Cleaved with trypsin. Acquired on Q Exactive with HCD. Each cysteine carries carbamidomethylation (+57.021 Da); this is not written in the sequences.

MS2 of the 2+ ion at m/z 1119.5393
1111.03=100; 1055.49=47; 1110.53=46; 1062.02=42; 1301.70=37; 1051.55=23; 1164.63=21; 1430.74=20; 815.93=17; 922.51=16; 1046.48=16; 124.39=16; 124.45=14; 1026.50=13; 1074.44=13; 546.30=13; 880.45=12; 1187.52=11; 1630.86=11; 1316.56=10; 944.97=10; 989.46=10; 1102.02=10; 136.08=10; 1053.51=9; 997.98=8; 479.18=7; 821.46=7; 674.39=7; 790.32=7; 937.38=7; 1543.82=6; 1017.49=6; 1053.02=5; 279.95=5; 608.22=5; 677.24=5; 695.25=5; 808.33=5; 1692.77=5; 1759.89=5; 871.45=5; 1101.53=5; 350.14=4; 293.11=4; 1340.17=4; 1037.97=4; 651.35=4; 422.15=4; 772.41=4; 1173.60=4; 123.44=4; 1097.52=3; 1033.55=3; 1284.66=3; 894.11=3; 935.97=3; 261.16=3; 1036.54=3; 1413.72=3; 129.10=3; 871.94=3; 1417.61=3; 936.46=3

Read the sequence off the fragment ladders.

The precursor m/z of 1119.5393 at charge 2+ translates to a neutral mass of 2237.064 Da.

The y ions, taken from the C-terminus, build up from water plus a proton (19.018):
y2 261.16: +242.14 = a gap that fits E + L/I, or K + N (order open)
y4 546.30: +285.14 = a gap that fits E + R, or V + W (order open)
y5 674.39: +128.09 = K
y6 821.46: +147.07 = F
y7 922.51: +101.05 = T
y8 1051.55: +129.04 = E
y9 1164.63: +113.08 = L/I
y10 1301.70: +137.07 = H
y11 1430.74: +129.04 = E
y12 1543.82: +113.08 = L/I
y13 1630.86: +87.04 = S
y14 1759.89: +129.03 = E
From: last y ion; to: whole peptide (MH+); difference: 478.18 = residues left unassigned

b ladder, read from the N-terminal end, beginning with a proton (1.007):
b ion 350.14: +349.13 = a gap that fits W + Y (order open)
b ion 479.18: +129.04 = E
b ion 608.22: +129.04 = E
b ion 695.25: +87.03 = S
b ion 808.33: +113.08 = L/I
b ion 937.38: +129.05 = E
b ion 1074.44: +137.06 = H
b ion 1187.52: +113.08 = L/I
b ion 1316.56: +129.04 = E
b ion 1417.61: +101.05 = T
b ion 1692.77: +275.16 = a gap that fits F + K (order open)

So far the sequence reads (349.13 Da)EESLEHLETFK(285.14 Da)(242.14 Da), with masses in place of the unread parts. L stands for leucine or isoleucine, which have the same mass.

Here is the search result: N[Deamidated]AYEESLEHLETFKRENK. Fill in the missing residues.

Gap 349.13 -> N[Deamidated]AY (349.127)
Gap 285.14 -> RE (285.144)
Gap 242.14 -> NK (242.138)
The whole peptide comes to 2237.060 Da, against 2237.064 measured.

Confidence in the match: 0.99
Peak identities: 1111.03: precursor-NH3++; 1110.53: precursor-H2O++; 1062.02: y17++; 1301.70: y10; 1051.55: y8; 1164.63: y9; 1430.74: y11; 815.93: y13++; 922.51: y7; 1046.48: b17++; 1026.50: y16++; 1074.44: b9; 546.30: y4; 880.45: y14++; 1187.52: b10; 1630.86: y13; 1316.56: b11; 944.97: y15++; 989.46: b16++; 136.08: imm. Y; 1053.51: y17-NH3++; 479.18: b4; 821.46: y6; 674.39: y5; 790.32: b7-H2O; 937.38: b8; 1543.82: y12; 1017.49: y16-H2O++; 1053.02: y17-H2O++; 608.22: b5; 677.24: b6-H2O; 695.25: b6; 808.33: b7; 1692.77: b14; 1759.89: y14; 871.45: y14-H2O++; 350.14: b3; 293.11: int(YE); 1037.97: b17-NH3++; 651.35: y10++; 422.15: int(YEE); 772.41: y12++; 1033.55: y8-H2O; 1284.66: y10-NH3; 935.97: y15-H2O++; 261.16: y2; 1413.72: y11-NH3; 129.10: y1-H2O; 871.94: y14-NH3++; 1417.61: b12; 936.46: y15-NH3++